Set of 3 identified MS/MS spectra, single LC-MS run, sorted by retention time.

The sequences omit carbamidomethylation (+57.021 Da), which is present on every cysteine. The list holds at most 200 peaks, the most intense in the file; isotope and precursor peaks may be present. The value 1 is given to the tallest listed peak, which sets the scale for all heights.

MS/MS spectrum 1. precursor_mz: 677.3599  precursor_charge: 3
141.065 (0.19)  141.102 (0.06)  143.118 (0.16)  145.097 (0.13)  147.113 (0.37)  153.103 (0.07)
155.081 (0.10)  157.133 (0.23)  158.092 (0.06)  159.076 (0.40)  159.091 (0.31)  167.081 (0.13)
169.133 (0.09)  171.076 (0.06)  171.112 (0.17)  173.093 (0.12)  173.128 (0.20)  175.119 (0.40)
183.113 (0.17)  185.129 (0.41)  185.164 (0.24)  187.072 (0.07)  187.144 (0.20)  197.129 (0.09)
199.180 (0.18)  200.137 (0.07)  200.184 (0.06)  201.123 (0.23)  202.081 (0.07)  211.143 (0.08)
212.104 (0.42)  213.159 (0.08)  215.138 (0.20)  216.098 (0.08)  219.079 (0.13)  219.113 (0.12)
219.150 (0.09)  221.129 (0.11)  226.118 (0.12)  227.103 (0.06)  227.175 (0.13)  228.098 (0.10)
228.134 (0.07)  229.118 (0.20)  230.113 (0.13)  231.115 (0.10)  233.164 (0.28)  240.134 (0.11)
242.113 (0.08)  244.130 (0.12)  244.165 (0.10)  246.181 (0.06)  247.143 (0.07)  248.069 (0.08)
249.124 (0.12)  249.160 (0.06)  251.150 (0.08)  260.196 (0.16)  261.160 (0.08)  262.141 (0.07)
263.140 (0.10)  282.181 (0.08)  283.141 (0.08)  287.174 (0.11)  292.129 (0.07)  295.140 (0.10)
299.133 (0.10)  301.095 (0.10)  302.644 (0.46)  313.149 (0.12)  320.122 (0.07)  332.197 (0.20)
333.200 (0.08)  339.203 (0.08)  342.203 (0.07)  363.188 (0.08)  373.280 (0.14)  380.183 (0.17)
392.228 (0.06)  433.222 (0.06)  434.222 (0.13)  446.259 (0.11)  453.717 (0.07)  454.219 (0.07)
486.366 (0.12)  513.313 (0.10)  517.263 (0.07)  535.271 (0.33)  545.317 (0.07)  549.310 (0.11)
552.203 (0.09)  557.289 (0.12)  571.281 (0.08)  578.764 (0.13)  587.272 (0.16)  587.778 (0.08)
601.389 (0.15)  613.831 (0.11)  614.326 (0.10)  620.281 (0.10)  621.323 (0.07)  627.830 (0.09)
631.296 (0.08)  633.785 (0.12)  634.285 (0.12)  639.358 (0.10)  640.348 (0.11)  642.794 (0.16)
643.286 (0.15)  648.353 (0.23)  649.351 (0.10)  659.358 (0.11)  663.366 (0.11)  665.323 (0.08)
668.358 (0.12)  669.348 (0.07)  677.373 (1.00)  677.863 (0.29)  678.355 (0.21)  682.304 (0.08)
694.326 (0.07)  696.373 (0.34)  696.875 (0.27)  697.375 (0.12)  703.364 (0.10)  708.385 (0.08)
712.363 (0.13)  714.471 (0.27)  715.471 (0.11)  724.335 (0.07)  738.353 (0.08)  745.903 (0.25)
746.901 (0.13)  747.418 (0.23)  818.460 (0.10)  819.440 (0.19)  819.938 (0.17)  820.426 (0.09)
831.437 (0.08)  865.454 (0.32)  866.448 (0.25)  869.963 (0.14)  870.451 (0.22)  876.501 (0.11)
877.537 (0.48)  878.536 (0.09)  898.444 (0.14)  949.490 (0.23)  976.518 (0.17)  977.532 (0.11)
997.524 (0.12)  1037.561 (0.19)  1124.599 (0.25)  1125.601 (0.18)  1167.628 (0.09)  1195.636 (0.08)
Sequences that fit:
* IAFISGFTGSAGTAVITATDK with an M+2 precursor [0.90]
Fragment matches: 147.113 y1, 157.133 a2, 173.093 y3-H2O++, 185.129 b2, 244.130 y2-H2O, 262.141 y2, 332.197 b3, 333.200 b3 M+1, 363.188 y3, 434.222 y4, 517.263 y5-H2O, 535.271 y5, 648.353 y6, 649.351 y6 M+1, 747.418 y7, 818.460 y8, 819.440 b8-H2O, 949.490 y20-NH3++, 976.518 y10

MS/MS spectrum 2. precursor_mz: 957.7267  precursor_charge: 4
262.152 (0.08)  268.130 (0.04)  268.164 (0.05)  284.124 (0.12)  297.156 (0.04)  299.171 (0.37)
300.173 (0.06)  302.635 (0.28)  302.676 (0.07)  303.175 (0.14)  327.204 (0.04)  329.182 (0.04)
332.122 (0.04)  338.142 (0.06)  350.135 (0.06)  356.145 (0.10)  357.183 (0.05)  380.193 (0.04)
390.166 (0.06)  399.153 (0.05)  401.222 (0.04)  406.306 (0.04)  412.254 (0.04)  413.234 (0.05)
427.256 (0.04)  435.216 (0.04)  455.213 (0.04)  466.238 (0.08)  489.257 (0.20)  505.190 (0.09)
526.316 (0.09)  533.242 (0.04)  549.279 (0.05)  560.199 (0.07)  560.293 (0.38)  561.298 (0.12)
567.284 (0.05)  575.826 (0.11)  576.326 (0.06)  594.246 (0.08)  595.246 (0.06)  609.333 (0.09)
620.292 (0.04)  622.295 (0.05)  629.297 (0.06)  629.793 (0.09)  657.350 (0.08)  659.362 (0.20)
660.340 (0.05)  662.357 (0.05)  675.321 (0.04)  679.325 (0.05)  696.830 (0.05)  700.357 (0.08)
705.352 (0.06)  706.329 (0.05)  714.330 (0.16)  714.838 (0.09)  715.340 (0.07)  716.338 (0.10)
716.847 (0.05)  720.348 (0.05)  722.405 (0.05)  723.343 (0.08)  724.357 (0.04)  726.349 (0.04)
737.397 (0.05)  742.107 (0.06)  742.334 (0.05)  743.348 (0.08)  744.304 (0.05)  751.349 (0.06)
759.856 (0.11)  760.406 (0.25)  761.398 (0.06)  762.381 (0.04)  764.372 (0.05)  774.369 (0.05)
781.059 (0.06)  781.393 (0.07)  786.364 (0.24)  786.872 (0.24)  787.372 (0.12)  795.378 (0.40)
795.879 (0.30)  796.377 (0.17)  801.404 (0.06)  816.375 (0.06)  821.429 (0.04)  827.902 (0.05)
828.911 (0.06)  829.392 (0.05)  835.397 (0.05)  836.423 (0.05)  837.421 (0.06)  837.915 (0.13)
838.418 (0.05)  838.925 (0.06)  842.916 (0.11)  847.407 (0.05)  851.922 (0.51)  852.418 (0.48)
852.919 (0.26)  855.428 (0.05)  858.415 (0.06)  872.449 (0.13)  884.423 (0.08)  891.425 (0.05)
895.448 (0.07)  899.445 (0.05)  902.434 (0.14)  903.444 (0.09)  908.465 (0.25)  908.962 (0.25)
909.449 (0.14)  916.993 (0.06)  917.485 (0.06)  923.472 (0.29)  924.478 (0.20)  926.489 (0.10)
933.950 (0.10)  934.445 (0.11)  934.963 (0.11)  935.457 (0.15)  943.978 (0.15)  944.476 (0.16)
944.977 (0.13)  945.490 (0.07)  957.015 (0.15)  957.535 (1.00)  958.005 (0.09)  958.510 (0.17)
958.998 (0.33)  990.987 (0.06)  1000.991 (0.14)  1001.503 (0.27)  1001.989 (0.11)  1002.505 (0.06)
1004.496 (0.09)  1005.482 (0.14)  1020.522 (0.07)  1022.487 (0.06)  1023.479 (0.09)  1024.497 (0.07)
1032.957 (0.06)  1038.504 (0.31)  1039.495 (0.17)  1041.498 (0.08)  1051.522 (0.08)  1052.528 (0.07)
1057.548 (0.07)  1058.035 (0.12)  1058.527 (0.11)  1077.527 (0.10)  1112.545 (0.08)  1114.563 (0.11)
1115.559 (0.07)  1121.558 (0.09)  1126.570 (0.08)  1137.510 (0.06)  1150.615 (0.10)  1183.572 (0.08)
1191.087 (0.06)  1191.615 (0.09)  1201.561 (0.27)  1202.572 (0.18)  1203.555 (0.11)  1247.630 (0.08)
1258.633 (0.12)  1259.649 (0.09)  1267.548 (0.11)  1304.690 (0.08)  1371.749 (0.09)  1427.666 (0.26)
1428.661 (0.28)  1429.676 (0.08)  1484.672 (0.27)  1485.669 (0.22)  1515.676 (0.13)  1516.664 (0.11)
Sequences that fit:
* ASGIHTIGWQHDQSAIIANLNLGPEYDYTVAWQR with an M+3 precursor [0.98]
Fragment matches: 268.164 internal LGP, 284.124 internal GPE, 299.171 internal IAN, 300.173 internal IAN M+1, 303.175 y2, 329.182 b4, 390.166 internal PEY, 412.254 internal IIAN, 435.216 b12+++, 466.238 b5, 489.257 y3, 505.190 internal PEYD, 549.279 b6-H2O, 560.293 y4, 561.298 y4 M+1, 567.284 b6, 659.362 y5, 662.357 b7-H2O, 705.352 b20+++, 714.330 y11++, 714.838 y11++ M+1, 715.340 y11++ M+2, 716.338 b13++, 716.847 b13++ M+1, 737.397 b8, 751.349 b14-NH3++, 759.856 b14++, 760.406 y6, 781.059 b22+++, 781.393 b22+++ M+1, 786.364 b15-H2O++, 786.872 b15-H2O++ M+1, 787.372 b15-H2O++ M+2, 795.378 b15++, 795.879 b15++ M+1, 796.377 b15++ M+2, 842.916 b16-H2O++, 847.407 y14-H2O++, 851.922 b16++, 852.418 b16++ M+1, 852.919 b16++ M+2, 899.445 b17-H2O++, 908.465 b17++, 908.962 b17++ M+1, 923.472 b9, 924.478 b9 M+1, 934.963 b18-H2O++, 935.457 b18-NH3++, 943.978 b18++, 944.476 b18++ M+1, 944.977 b18++ M+2, 1000.991 b19++, 1005.482 y17++, 1022.487 b28+++, 1038.504 y8, 1051.522 b10, 1052.528 b10 M+1, 1057.548 b20++, 1114.563 b21++, 1183.572 y9-H2O, 1191.087 b23-NH3++, 1201.561 y9, 1202.572 y9 M+1, 1427.666 y11, 1428.661 y11 M+1, 1429.676 y11 M+2, 1484.672 y12, 1485.669 y12 M+1

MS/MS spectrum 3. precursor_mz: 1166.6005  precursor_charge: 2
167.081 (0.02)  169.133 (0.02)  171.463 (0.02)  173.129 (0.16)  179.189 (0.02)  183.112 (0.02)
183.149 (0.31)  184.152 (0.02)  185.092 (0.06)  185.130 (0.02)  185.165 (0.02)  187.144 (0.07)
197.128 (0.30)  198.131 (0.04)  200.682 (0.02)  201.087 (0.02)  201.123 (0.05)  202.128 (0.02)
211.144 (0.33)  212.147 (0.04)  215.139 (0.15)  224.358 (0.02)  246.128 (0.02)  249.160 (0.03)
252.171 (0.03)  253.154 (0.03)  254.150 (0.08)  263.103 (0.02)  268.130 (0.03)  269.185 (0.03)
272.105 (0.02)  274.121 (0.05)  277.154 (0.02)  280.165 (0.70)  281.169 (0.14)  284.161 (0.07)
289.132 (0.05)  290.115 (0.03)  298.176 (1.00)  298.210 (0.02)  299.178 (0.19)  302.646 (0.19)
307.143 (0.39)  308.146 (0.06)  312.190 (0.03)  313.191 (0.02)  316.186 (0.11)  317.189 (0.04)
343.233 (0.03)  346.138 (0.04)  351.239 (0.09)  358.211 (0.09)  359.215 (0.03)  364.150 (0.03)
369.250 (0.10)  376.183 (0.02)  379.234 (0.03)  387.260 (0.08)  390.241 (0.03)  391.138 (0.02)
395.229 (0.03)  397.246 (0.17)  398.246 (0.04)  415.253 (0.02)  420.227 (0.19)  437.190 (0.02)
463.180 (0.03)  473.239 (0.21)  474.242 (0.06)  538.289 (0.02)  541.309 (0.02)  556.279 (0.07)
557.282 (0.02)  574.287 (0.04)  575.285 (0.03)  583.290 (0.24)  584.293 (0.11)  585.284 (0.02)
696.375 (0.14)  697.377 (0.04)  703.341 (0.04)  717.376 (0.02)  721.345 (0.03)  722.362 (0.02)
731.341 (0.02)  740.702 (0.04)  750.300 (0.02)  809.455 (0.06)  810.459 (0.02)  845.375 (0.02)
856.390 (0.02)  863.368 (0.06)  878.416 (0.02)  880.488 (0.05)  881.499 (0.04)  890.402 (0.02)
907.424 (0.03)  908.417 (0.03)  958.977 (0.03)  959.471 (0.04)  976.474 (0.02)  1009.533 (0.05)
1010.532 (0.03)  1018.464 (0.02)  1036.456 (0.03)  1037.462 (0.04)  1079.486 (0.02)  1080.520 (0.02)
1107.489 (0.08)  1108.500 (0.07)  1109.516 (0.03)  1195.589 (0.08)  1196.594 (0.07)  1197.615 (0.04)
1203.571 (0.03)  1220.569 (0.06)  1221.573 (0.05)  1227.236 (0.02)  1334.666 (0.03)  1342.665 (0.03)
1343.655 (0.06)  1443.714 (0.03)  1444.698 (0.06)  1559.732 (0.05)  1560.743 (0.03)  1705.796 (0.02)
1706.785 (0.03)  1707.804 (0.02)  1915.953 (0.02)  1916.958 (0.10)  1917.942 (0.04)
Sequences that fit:
* LTTVPLFDTFGEEALLYICK with an M+2 precursor [0.99]
Fragment matches: 173.129 internal TV-CO, 183.112 internal TV-H2O, 183.149 internal PL-CO, 184.152 internal PL-CO M+1, 185.130 internal AL, 187.144 a2, 197.128 b2-H2O, 198.131 b2-H2O M+1, 201.087 internal EA, 201.123 internal TV, 211.144 internal PL, 212.147 internal PL M+1, 215.139 b2, 246.128 internal IC-CO, 249.160 internal LY-CO, 263.103 internal FD, 274.121 internal IC, 277.154 internal LY, 289.132 y2-H2O, 290.115 y2-NH3, 298.176 b3-H2O, 298.210 internal ALL, 299.178 b3-H2O M+1, 307.143 y2, 308.146 y2 M+1, 316.186 b3, 317.189 b3 M+1, 346.138 internal FDT-H2O, 358.211 internal PLF, 359.215 internal PLF M+1, 364.150 internal FDT, 376.183 internal LFD, 387.260 a4, 390.241 internal LLY, 397.246 b4-H2O, 398.246 b4-H2O M+1, 415.253 b4, 420.227 y3, 463.180 internal FGEE, 473.239 internal PLFD, 474.242 internal PLFD M+1, 574.287 internal PLFDT, 575.285 internal PLFDT M+1, 583.290 y4, 584.293 y4 M+1, 696.375 y5, 697.377 y5 M+1, 722.362 y12++, 809.455 y6, 810.459 y6 M+1, 880.488 y7, 881.499 y7 M+1, 1009.533 y8, 1010.532 y8 M+1, 1195.589 y10, 1196.594 y10 M+1, 1342.665 y11, 1443.714 y12, 1705.796 y14, 1706.785 y14 M+1, 1915.953 y16, 1916.958 y16 M+1

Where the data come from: Organism of origin: Echinococcus multilocularis. Sample details: material: metacestode vesicle tissue; method: nanoLC C18, Q Exactive, data-dependent label-free. Proteins were subjected to digestion with trypsin. The method of fragmentation was HCD.